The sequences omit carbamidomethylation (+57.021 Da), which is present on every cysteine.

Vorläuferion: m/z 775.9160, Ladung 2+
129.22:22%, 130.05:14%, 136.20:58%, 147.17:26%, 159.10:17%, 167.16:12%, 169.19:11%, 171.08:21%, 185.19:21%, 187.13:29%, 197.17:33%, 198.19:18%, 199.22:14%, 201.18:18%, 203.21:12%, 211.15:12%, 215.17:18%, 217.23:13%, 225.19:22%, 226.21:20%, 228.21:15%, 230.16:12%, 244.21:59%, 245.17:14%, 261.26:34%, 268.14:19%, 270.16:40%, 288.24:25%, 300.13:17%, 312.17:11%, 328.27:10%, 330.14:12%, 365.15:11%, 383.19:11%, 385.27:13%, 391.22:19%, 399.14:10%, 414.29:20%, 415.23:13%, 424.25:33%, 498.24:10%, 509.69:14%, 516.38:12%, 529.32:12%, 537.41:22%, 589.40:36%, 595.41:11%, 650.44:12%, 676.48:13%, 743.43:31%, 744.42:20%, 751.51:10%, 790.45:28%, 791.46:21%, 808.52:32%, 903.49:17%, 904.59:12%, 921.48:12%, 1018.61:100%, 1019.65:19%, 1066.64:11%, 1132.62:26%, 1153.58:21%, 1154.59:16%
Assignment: TSVMNPLGTILYGGK (99%)
Modified residues: none
Molecular formula: C69H115N17O21S
Theoretical neutral mass: 1549.8174 Da
Mass error: +0.0 ppm
Matched intensity: 50%
Bonds covered: 11 of 14
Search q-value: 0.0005
Neutral mass: 1549.817 Da
Residues the ladder does not order: T1-V3
Fragment matches:
mz,ion
129.22,y1-H2O
136.20,imm(Y)
147.17,y1
171.08,b2-H2O
187.13,y2-NH3
244.21,y3-NH3
261.26,y3
270.16,b3-H2O
288.24,b3
391.22,a4
424.25,y4
537.41,y5
650.44,y6
743.43,b7
751.51,y7
790.45,y8-H2O
808.52,y8
921.48,y9
1018.61,y10
1019.65,y10 13C
1132.62,y11

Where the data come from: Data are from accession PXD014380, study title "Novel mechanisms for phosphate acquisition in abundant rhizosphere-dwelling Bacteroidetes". Material from Flavobacterium sp. 316 was analysed. The study asks how rhizosphere Flavobacterium acquire phosphorus. The model strain Flavobacterium johnsoniae DSM2064 was grown in triplicate cultures in minimal medium with replete or deplete phosphate, and proteins were analysed by label-free shotgun proteomics. The digest was prepared with trypsin. Instrument for these spectra: Orbitrap Fusion ETD. Fragment m/z values are accurate only to about 0.5.